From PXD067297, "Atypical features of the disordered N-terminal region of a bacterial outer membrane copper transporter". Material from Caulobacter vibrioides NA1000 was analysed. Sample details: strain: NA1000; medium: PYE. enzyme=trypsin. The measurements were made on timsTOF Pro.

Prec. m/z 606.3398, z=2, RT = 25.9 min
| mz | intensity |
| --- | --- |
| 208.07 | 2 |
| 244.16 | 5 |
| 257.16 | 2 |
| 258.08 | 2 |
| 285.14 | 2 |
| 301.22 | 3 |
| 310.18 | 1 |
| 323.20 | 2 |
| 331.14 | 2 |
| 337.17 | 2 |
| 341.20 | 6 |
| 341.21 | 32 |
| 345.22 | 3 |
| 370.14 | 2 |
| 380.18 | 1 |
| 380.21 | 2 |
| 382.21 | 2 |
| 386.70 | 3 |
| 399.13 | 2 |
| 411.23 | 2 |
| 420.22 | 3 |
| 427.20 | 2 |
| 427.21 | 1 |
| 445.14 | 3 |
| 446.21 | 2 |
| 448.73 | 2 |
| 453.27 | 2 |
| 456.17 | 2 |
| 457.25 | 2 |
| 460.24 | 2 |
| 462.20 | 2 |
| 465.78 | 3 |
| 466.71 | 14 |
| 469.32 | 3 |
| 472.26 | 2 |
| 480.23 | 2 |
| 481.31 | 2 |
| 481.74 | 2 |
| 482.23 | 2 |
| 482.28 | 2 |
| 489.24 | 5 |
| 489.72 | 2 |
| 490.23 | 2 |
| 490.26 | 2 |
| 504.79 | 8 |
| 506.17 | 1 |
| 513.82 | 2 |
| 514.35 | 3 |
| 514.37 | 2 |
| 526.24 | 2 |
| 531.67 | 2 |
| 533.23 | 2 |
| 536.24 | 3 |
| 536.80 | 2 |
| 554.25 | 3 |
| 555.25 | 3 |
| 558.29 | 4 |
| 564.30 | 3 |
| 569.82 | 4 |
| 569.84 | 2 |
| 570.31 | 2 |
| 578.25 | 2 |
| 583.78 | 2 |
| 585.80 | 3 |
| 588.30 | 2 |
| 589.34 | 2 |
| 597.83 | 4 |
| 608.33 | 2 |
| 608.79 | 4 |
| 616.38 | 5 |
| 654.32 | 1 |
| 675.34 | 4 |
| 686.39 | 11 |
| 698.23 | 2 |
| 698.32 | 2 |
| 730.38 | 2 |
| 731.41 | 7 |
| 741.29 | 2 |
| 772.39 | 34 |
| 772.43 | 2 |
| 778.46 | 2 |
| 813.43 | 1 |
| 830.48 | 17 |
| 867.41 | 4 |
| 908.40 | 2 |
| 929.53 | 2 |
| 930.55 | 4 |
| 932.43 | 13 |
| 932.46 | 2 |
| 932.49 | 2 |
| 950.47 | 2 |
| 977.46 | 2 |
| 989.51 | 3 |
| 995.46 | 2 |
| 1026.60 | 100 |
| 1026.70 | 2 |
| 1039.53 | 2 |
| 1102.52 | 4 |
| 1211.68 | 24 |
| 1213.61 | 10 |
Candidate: GQPVVDFKPPK [high]
Modifications: none
Elemental formula: C57H90N14O15
Theoretical neutral mass: 1210.6710 Da
Error: -4.9 ppm
Bonds covered: 8 of 10
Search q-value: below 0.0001
Precursor neutral mass: 1210.665 Da
Identified fragments: 244.16 y2 | 341.21 y3 | 469.32 y4 | 616.38 y5 | 731.41 y6 | 830.48 y7 | 929.53 y8 | 1026.60 y9 | 382.21 b4 | 504.79 y9-H2O²⁺ | 597.83 precursor-NH3²⁺ | 1211.68 precursor | 490.26 internal VDFK | 686.39 internal PVVDFK